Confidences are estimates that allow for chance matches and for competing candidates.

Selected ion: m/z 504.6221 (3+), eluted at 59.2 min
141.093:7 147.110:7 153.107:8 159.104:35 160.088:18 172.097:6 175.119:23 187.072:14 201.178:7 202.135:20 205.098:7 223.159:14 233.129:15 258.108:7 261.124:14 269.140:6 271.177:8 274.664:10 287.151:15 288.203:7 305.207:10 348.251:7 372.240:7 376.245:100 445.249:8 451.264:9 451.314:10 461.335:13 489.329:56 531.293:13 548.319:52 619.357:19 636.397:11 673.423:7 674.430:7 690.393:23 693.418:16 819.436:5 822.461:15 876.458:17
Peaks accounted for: y1 +R at 175.12, y2 +L at 288.20, y3 +Y at 451.26, y4 +P at 548.32, y4^2 at 274.66, y5 +A at 619.36, y6 +A at 690.39, y7 +E at 819.44, y8 +G at 876.46, b2 +(+304.21)-AI at 489.33, b3 +F at 636.40, b4 +G at 693.42, b5 +E at 822.46, y2-NH3 at 271.18, y4-NH3 at 531.29, a1 at 348.25, a2 at 461.34, internal GE at 187.07, internal FG at 205.10, internal PY-CO at 233.13, internal GEA at 258.11, internal PY at 261.12
Best match: (+304.21)-AIFGEAAPYLR
Probability: 99%
Close rivals: none in contention
PTMs: an iTRAQ 8-plex tag on the N-terminus; Formula: C64[13C]7H110N17[15N]O18; Monoisotopic mass: 1510.8451 Da; Mass error: -0.4 ppm; Intensity explained: 55%; Backbone bonds with an ion: 9 of 10; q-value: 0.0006; Measured neutral mass: 1510.844 Da; Peptide ends: one end was not made by the enzyme; Order taken from the database: A1-I2

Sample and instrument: The biological material was derived from Sus scrofa domesticus. Digestion: trypsin. MS instrument: Orbitrap Fusion | fragmentation: HCD.